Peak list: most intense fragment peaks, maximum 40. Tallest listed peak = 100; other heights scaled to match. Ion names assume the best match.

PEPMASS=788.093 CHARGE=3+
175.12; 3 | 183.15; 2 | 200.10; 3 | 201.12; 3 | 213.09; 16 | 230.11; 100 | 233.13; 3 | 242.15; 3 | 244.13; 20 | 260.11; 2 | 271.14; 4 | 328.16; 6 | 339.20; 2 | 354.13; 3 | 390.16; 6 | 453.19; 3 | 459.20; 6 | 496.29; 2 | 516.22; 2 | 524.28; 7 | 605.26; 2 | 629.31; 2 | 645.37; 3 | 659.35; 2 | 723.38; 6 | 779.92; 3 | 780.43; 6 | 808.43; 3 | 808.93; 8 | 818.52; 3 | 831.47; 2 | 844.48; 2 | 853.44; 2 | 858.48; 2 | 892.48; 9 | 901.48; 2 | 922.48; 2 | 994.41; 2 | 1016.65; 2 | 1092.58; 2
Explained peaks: 230.11 y(2)+ | 200.10 b(2)+ | 328.16 b(3)+ | 459.20 b(4)+ | 516.22 b(5)+ | 629.31 b(6)+ | 213.09 y(2)-NH3+ | 858.48 y(16)-H2O++ | 201.12 SL internal | 242.15 QL internal | 244.13 GVS internal
Shortlist:
* (+57.02)-AAQMGILALMVHEQLGVSLIPN | 40%

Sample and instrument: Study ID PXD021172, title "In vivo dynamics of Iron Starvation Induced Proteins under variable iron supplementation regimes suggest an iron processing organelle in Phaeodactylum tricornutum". Source species: Phaeodactylum tricornutum. Sample conditions: material: cells. The peptides result from digestion with trypsin. The spectra were recorded on Q Exactive Plus.